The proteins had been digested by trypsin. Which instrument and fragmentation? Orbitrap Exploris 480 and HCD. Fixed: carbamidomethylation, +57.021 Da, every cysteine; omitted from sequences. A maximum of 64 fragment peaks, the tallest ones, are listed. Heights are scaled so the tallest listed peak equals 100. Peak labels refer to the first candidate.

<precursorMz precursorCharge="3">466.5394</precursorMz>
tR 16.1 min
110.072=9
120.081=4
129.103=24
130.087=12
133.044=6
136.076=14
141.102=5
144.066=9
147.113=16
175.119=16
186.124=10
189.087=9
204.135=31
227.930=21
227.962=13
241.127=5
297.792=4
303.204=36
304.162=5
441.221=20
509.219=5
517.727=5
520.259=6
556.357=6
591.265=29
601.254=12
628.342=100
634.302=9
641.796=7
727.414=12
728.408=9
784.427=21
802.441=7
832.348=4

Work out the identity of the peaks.
110.07 = imm H; 120.08 = imm F; 133.04 = imm C(cam); 136.08 = imm Y; 175.12 = y1; 189.09 = a2; 304.16 = y2; 441.22 = y3; 509.22 = y7-NH3^2; 517.73 = y7^2; 520.26 = b4; 591.27 = y8^2; 601.25 = y4; 634.30 = b5; 641.80 = y9^2

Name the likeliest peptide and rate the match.
DTFRNYCHER
Certainty: confident, 99%

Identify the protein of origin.
Glutaryl-CoA dehydrogenase, mitochondrial (GW7_16083, G5BYW3, Heterocephalus glaber), residues 70 to 79; it is shared, with other genes numbering 1.

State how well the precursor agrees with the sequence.
The calculated m/z is 466.5387, so the error is +1.5 ppm.

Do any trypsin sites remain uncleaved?
The sequence shows 1: after R4.